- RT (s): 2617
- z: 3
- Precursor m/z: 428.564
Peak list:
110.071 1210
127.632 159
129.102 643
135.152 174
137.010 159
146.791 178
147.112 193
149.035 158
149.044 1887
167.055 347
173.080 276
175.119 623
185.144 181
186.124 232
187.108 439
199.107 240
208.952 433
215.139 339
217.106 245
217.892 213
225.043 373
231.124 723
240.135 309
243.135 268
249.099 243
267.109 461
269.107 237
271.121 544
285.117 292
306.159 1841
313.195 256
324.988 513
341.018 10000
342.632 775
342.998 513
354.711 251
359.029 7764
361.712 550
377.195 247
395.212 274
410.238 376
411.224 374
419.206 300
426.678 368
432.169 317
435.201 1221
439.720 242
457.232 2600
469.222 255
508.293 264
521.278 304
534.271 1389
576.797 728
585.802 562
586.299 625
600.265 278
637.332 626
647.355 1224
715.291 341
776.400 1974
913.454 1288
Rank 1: IEKHELVEMR
Confidence: very high
Modified residues: none
Calculated mass: 1282.6704 Da
Matched intensity: 34%
Backbone bonds with an ion: 9 of 9
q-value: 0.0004
Peak annotations:
m/z 457.232: y7^2
m/z 776.400: y6
m/z 306.159: y2
m/z 534.271: y4
m/z 913.454: y7
m/z 647.355: y5
m/z 435.201: y3
m/z 110.071: imm. H
m/z 576.797: y9-H2O^2
m/z 637.332: b5
m/z 586.299: y9^2 iso1
m/z 175.119: y1
m/z 585.802: y9^2
m/z 215.139: a2
m/z 521.278: y8^2
m/z 243.135: b2
m/z 508.293: b4
Probably co-isolated: HMYHDMYMR, 3+, precursor 428.51. Ions: b2 269.107, b3 432.169, y3 469.222, y4 600.265, y5 715.291

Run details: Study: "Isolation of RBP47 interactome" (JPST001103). The sample material stems from Arabidopsis thaliana. Sample details: material: leaf; extract: anti-GFP immunoprecipitate, on-bead tryptic digest. Enzyme used for proteolysis: trypsin. Measured on LTQ Orbitrap.